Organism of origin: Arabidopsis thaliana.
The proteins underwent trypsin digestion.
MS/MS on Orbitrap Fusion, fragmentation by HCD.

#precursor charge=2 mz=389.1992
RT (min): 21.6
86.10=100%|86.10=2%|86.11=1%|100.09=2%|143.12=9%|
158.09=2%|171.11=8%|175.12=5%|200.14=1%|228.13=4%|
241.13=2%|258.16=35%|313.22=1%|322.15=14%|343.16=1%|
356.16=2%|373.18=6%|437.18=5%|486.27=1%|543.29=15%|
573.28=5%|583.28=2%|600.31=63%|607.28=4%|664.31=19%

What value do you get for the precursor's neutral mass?
The m/z less the proton mass (1.00728), all multiplied by 2, is 776.384 Da.

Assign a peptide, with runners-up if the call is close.
IGGIDM[Oxidation]R (prob. 0.99)

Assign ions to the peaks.
y1: 175.12
y2: 322.15
y3: 437.18
y5: 607.28
y6: 664.31
b2: 171.11
b3: 228.13
y1-17: 158.09
y2-64: 258.16
y3-64: 373.18
y4-64: 486.27
y5-64: 543.29
y6-64: 600.31
a2: 143.12
a3: 200.14
int. GGID: 343.16
immonium L/I: 86.10

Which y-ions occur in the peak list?
y1, y2, y3, y5 and y6.

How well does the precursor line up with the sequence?
-1.6 ppm, based on a calculated m/z of 389.1998.

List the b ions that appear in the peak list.
b2 and b3.